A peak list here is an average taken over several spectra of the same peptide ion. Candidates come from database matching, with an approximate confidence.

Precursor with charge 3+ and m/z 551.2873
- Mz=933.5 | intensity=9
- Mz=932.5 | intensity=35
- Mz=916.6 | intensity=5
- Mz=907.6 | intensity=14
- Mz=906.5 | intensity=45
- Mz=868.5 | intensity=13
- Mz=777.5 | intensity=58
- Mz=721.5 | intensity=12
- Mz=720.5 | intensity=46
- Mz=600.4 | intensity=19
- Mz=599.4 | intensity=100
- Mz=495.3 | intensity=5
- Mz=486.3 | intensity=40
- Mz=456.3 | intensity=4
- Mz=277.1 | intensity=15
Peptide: TRDLLM[+15.9949]EGFEGLVR, probability 0.90
PTMs: oxidation on M6
Cleavages seen: 5 of 13
Annotation: {"b(4)": 486.3, "b(5)": 599.4, "b(5) M+1": 600.4, "y(6)": 720.5, "y(6) M+1": 721.5, "y(7)": 777.5, "y(8)": 906.5, "y(8) M+1": 907.6, "b(8)": 932.5, "b(8) M+1": 933.5}

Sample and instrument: Species: Zea mays. Fragmentation by HCD. MS2 resolution: low (0.5 m/z tolerance).